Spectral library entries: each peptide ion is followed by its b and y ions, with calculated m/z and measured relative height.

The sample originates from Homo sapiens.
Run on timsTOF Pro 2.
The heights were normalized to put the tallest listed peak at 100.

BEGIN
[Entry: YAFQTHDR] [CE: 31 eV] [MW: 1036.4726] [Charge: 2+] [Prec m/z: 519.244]
    874.417	49 [y7]
    863.368	15 [b7]
    803.379	75 [y6]
    656.311	99 [y5]
    611.282	22 [b5]
    528.253	100 [y4]
    510.235	27 [b4]
    427.205	71 [y3]
    382.176	19 [b3]
    290.146	29 [y2]
    235.108	18 [b2]
END

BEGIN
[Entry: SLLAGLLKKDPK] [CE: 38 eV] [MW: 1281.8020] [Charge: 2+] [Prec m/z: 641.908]
    1082.693	31 [y10]
    1039.651	100 [b10]
    969.609	69 [y9]
    924.624	59 [b9]
    898.572	51 [y8]
    841.551	19 [y7]
    796.529	44 [b8]
    728.466	64 [y6]
    668.434	51 [b7]
    615.382	44 [y5]
    487.287	29 [y4]
    442.266	49 [b5]
    385.245	46 [b4]
    359.193	44 [y3]
    314.207	64 [b3]
    244.166	54 [y2]
END

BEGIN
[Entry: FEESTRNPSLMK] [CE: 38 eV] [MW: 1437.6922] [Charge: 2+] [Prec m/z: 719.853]
    1292.594	33 [b11]
    1162.589	17 [y10]
    1161.553	48 [b10]
    1048.469	53 [b9]
    1033.546	80 [y9]
    946.514	40 [y8]
    864.385	64 [b7]
    750.342	58 [b6]
    689.365	23 [y6]
    575.322	49 [y5]
    406.161	54 [b3]
    391.237	100 [y3]
END

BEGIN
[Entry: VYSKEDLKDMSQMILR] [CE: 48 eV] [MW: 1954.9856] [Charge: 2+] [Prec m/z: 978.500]
    1234.665	86 [y10]
    1121.581	59 [y9]
    1078.542	12 [b9]
    993.486	69 [y8]
    963.515	44 [b8]
    878.459	75 [y7]
    835.420	60 [b7]
    722.336	100 [b6]
    607.309	53 [b5]
    532.328	33 [y4]
    350.171	80 [b3]
END

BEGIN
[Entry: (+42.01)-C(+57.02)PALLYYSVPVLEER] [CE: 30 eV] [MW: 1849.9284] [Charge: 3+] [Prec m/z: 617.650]
    841.478	38 [y7]
    742.409	100 [y6]
    645.357	47 [y5]
    433.204	69 [y3]
    300.101	6 [b2]
END

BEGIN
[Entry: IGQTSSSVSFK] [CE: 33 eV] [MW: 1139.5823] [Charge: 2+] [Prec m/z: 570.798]
    1027.505	54 [y10]
    994.484	30 [b10]
    970.484	14 [y9]
    842.425	83 [y8]
    741.378	100 [y7]
    661.315	12 [b7]
    654.346	53 [y6]
    567.314	30 [y5]
    487.251	24 [b5]
    480.282	30 [y4]
    400.219	50 [b4]
    381.213	35 [y3]
    299.171	40 [b3]
    294.181	18 [y2]
END